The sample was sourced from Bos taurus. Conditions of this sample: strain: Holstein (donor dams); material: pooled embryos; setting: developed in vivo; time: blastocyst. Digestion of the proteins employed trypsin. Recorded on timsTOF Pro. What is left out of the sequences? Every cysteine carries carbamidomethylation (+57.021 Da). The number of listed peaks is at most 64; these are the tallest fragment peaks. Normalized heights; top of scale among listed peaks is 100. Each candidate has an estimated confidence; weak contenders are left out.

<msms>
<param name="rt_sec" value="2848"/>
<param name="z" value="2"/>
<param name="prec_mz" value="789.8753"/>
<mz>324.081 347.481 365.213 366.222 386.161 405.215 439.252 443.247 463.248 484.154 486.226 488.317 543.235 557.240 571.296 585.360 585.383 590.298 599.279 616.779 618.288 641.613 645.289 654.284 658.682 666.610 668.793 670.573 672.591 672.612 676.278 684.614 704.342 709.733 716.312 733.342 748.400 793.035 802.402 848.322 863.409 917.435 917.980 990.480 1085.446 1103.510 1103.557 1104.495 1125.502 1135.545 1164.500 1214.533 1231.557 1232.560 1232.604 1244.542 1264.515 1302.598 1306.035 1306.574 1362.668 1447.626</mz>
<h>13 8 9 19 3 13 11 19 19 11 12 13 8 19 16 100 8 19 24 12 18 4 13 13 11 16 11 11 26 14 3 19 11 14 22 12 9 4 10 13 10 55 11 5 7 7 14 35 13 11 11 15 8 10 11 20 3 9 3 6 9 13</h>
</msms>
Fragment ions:
488.317,y4+
585.360,y5+ +P
802.402,y7+ +GC
917.435,y8+ +D
1103.510,y10+ +DA
1231.557,y11+ +Q
1302.598,y12+ +A
733.342,y13++ +Y
486.226,y9-NH3++
1214.533,y11-NH3+
1447.626,y13-H2O+
645.289,b6-NH3+
439.252,internal PIDI
1232.560,y11+ iso1
Candidate peptides:
- LYAQDADGCPIDIK [high]
PTMs: only the fixed ones
Molecular formula: C68H107N17O24S
Monoisotopic mass: 1577.7396 Da
Error: -2.2 ppm
Share of listed intensity explained: 32%
Bond coverage: 8 of 13
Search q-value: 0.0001
From protein: Filamin C (FLNC, A0A3Q1M304)
Location: 727-740
Order not shown by the fragments: D5-A6, G8-C9, I11-K14